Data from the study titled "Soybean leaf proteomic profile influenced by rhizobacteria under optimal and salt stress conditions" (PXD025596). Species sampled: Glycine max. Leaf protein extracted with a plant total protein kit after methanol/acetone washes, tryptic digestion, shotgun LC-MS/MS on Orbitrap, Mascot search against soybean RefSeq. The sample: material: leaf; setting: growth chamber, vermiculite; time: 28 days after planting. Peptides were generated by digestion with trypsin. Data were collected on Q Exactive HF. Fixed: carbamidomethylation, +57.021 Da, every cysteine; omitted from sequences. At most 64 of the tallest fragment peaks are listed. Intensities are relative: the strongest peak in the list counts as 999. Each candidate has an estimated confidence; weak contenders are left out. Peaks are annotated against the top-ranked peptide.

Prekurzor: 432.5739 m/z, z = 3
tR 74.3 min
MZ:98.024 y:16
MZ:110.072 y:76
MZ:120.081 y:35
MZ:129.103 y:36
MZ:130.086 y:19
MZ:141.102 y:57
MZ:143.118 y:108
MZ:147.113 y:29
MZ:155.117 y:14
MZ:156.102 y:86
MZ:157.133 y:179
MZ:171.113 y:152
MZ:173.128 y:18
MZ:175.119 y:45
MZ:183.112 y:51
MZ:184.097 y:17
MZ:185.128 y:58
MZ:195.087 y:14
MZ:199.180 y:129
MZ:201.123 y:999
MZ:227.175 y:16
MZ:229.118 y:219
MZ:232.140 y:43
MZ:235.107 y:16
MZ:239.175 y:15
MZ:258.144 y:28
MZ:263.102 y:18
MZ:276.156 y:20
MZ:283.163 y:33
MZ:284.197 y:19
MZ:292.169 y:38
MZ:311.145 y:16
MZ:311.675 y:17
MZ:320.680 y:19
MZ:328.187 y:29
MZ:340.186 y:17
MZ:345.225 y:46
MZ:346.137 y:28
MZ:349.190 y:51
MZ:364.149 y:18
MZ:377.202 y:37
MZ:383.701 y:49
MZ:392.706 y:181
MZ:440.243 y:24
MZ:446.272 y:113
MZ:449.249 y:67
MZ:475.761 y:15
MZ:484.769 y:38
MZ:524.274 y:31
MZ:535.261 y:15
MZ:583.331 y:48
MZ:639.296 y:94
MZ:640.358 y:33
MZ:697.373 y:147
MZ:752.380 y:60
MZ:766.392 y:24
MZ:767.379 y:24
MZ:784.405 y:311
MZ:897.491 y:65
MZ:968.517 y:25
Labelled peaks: 175.119 is y1; 232.140 is y2; 345.225 is y3; 446.272 is y4; 583.331 is y5; 292.169 is y5^2; 640.358 is y6; 320.680 is y6^2; 697.373 is y7; 349.190 is y7^2; 784.405 is y8; 392.706 is y8^2; 897.491 is y9; 449.249 is y9^2; 484.769 is y10^2; 229.118 is b2; 328.187 is b3; 283.163 is y5-H2O^2; 311.675 is y6-H2O^2; 340.186 is y7-H2O^2; 766.392 is y8-H2O; 767.379 is y8-NH3; 383.701 is y8-H2O^2; 440.243 is y9-H2O^2; 475.761 is y10-H2O^2; 201.123 is a2; 143.118 is int. VA-CO; 157.133 is int. AL-CO; 171.113 is int. VA; 185.128 is int. AL; 195.087 is int. GH; 258.144 is int. LSG; 284.197 is int. IVA; 110.072 is imm(H)
Peptide: DIVALSGGHTLGR
Probability: 99%
Elemental formula: C55H94N18O18; Monoisotopic mass: 1294.6993 Da; Error: +0.4 ppm; Bonds covered: 11 of 12; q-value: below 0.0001; Neutral mass: 1294.700 Da; Residues whose order the peaks leave open: D1-I2
Further peaks fit a co-eluting peptide: LLDFTEK/2 at m/z 433.24, with 147.113 is y1; 227.175 is b2; 276.156 is y2; 377.202 is y3; 524.274 is y4; 639.296 is y5; 752.380 is y6